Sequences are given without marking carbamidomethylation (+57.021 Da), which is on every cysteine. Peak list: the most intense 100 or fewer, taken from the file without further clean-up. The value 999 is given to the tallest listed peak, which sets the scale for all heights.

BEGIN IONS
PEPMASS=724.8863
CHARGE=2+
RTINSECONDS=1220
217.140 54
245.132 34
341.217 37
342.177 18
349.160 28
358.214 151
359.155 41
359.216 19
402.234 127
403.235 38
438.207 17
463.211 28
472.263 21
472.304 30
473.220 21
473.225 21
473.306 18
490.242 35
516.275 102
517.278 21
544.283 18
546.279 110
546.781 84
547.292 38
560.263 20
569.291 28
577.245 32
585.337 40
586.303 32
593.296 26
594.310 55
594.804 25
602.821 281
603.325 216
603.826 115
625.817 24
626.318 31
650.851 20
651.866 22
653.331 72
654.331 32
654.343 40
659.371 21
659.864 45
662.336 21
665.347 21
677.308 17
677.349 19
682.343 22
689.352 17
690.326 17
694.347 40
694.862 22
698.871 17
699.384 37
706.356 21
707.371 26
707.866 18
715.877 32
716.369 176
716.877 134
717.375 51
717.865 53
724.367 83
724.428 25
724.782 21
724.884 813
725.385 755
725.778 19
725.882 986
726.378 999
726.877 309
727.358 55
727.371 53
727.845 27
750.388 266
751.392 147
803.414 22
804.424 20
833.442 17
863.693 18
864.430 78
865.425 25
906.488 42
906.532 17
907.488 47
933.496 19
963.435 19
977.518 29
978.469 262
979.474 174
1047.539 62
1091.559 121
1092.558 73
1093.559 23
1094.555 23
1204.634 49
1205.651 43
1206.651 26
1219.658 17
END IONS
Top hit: MIIINNPHNPTGK
Estimated confidence: 95%
Monoisotopic mass: 1447.7606 Da; Precursor error: -1.7 ppm; Intensity explained: 79%; Cleavages seen: 9 of 12; Precursor neutral mass: 1447.758 Da; Order taken from the database: P10-K13
Annotated peaks: 217.140: a2 | 245.132: b2 | 341.217: internal IIN | 342.177: internal INN | 349.160: internal NPH | 358.214: b3 | 359.216: b3 13C | 402.234: y4 | 403.235: y4 13C | 516.275: y5 | 517.278: y5 13C | 546.279: y10 2+ | 546.781: y10 2+ 13C | 585.337: b5 | 594.310: y11-NH3 2+ | 602.821: y11 2+ | 603.325: y11 2+ 13C | 603.826: y11 2+ 13C2 | 650.851: y12-NH3 2+ | 653.331: y6 | 654.331: y6 13C | 659.371: y12 2+ | 682.343: b6-NH3 | 699.384: b6 | 715.877: precursor-H2O 2+ | 716.369: precursor-NH3 2+ | 716.877: precursor-NH3 2+ 13C | 717.375: precursor-NH3 2+ 13C2 | 724.884: precursor 2+ | 725.385: precursor 2+ 13C | 725.882: precursor 2+ 13C2 | 726.378: precursor 2+ 13C3 | 750.388: y7 | 751.392: y7 13C | 864.430: y8 | 933.496: b8 | 978.469: y9 | 979.474: y9 13C | 1047.539: b9 | 1091.559: y10 | 1092.558: y10 13C | 1093.559: y10 13C2 | 1094.555: y10 13C3 | 1204.634: y11

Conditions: Species of origin: Flavobacterium sp. F52. Experimental condition: strain: DSM2064 (UW101); material: whole cells; medium: minimal A medium with xyloglucan. The protease here was trypsin. Spectra from Orbitrap Fusion.